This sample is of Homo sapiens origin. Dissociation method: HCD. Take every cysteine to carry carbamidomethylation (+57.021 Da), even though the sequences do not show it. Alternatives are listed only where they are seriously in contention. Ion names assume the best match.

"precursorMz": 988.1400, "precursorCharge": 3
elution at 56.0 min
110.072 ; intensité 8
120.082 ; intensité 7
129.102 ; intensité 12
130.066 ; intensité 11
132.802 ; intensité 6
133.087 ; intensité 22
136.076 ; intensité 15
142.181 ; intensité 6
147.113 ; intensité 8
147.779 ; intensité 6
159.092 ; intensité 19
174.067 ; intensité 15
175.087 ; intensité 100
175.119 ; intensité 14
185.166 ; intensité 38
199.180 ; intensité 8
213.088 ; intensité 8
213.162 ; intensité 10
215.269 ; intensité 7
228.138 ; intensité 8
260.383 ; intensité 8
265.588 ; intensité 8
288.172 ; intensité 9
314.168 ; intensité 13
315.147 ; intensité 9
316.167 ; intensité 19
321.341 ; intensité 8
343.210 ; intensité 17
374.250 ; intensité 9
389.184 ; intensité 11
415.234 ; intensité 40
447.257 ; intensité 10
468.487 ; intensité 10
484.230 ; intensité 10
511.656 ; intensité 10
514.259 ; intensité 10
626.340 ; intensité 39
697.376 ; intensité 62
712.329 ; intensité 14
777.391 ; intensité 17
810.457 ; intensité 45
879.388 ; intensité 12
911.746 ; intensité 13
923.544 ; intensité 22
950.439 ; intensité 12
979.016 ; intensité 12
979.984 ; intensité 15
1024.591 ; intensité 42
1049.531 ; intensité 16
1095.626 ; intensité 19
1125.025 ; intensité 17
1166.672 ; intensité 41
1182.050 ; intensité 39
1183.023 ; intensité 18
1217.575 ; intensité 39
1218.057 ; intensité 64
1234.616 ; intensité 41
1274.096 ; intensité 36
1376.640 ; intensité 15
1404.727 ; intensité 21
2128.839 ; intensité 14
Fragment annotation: y6 (697.376); y7 (810.457); y9 (1024.591); y11 (1166.672); y5 (626.340); y8 (923.544); y10 (1095.626); W immonium (159.092); y1 (175.119); H immonium (110.072)
Assignment: LWLADCDVSDSSCSSLAATLLANHSLR, probability 0.90
Molecular formula: C124H200N36O44S2
Monoisotopic mass: 2961.3961 Da
Precursor mass error: +0.7 ppm
Cleavages seen: 8 of 26